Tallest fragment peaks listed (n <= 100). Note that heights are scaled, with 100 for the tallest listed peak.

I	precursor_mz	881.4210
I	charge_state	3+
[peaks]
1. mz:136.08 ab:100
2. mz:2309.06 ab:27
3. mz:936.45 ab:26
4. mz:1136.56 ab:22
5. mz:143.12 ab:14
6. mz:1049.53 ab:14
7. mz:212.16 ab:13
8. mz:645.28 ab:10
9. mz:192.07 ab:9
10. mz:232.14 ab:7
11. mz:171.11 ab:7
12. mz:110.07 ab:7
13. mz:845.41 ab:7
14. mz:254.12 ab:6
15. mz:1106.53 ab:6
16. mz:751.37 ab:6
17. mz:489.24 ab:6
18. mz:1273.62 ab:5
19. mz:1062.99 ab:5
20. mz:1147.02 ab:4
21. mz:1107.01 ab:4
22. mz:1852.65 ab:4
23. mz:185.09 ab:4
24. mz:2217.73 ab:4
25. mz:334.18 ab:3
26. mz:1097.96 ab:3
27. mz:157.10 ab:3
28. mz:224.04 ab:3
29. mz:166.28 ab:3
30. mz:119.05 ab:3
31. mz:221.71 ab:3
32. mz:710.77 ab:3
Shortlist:
  GIYPSSANYSTDLHSLGQYVQEGR (confidence 99%)
Modified residues: none; Chemical formula: C115H172N32O40; Precursor error: +0.1 ppm; Matched intensity: 78%; Bonds covered: 12 of 23; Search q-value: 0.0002; Species: Bacillus subtilis; Neutral mass: 2641.241 Da; Order not shown by the fragments: G1-I2, S6-Y9, S10-L13, G17-Q18, Y19-V20, Q21-E22, G23-R24
Peak identities:
* 232.14 = y2
* 489.24 = y4
* 751.37 = y6
* 936.45 = y8
* 1049.53 = y9
* 1136.56 = y10
* 1273.62 = y11
* 845.41 = y15^2
* 1062.99 = y19^2
* 1106.53 = y20^2
* 2309.06 = y21
* 171.11 = b2
* 334.18 = b3
* 143.12 = a2
* 185.09 = int PS
* 110.07 = immonium H
* 136.08 = immonium Y

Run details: The origin of the sample is Bacillus subtilis subsp. subtilis str. 168. Sample details: strain: 168. Digestion: trypsin. Data were collected on Q Exactive.